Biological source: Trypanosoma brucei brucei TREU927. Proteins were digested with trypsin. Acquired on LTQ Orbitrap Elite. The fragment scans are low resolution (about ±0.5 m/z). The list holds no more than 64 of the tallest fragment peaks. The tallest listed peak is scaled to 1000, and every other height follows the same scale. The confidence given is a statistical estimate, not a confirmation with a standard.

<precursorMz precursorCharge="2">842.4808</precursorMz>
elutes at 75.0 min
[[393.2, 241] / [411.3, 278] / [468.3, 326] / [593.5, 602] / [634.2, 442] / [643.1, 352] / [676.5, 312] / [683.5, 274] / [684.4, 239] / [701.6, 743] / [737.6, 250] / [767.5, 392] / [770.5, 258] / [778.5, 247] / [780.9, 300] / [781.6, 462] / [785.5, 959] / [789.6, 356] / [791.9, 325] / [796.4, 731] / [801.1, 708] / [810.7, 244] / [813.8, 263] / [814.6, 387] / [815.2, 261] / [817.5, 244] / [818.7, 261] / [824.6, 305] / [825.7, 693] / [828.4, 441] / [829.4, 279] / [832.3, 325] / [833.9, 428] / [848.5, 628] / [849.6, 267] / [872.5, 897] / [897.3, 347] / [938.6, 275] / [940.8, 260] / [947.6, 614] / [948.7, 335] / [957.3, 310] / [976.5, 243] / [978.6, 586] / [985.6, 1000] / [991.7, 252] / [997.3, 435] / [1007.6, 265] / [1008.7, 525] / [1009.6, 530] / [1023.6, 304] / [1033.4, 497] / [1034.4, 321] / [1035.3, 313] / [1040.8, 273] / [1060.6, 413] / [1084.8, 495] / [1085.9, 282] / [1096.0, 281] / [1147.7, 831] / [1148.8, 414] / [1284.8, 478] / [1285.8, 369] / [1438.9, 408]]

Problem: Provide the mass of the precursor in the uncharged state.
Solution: Taking the proton mass 1.00728 off the m/z and then multiplying by 2 gives 1682.947 Da.

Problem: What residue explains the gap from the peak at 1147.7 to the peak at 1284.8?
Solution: Subtraction gives 137.1, which matches the residue mass of histidine (H) (137.1).

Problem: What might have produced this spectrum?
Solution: NVSVHSLVAALSLFAR (very high)

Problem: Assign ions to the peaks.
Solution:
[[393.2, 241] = y3 / [411.3, 278] = ? / [468.3, 326] = ? / [593.5, 602] = y5 / [634.2, 442] = ? / [643.1, 352] = y12++ / [676.5, 312] = ? / [683.5, 274] = y13-H2O++ / [684.4, 239] = ? / [701.6, 743] = ? / [737.6, 250] = ? / [767.5, 392] = ? / [770.5, 258] = ? / [778.5, 247] = ? / [780.9, 300] = ? / [781.6, 462] = ? / [785.5, 959] = y15++ / [789.6, 356] = ? / [791.9, 325] = ? / [796.4, 731] = ? / [801.1, 708] = ? / [810.7, 244] = ? / [813.8, 263] = ? / [814.6, 387] = ? / [815.2, 261] = ? / [817.5, 244] = ? / [818.7, 261] = ? / [824.6, 305] = ? / [825.7, 693] = ? / [828.4, 441] = ? / [829.4, 279] = ? / [832.3, 325] = ? / [833.9, 428] = p-H2O++ / [848.5, 628] = y8 / [849.6, 267] = y8 13C / [872.5, 897] = ? / [897.3, 347] = ? / [938.6, 275] = ? / [940.8, 260] = ? / [947.6, 614] = y9 / [948.7, 335] = y9 13C / [957.3, 310] = ? / [976.5, 243] = ? / [978.6, 586] = b10 / [985.6, 1000] = ? / [991.7, 252] = ? / [997.3, 435] = ? / [1007.6, 265] = ? / [1008.7, 525] = ? / [1009.6, 530] = ? / [1023.6, 304] = ? / [1033.4, 497] = ? / [1034.4, 321] = ? / [1035.3, 313] = ? / [1040.8, 273] = ? / [1060.6, 413] = y10 / [1084.8, 495] = ? / [1085.9, 282] = ? / [1096.0, 281] = ? / [1147.7, 831] = y11 / [1148.8, 414] = y11 13C / [1284.8, 478] = y12 / [1285.8, 369] = y12 13C / [1438.9, 408] = b14]

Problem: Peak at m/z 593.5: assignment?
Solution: The peak at m/z 593.5 is y5: the last 5 residues (SLFAR), charge 1+.

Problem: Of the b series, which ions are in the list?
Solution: b10 and b14.

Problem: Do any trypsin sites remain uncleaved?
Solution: It has none.

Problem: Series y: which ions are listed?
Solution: y3, y5, y8, y9, y10, y11, y12 and y15.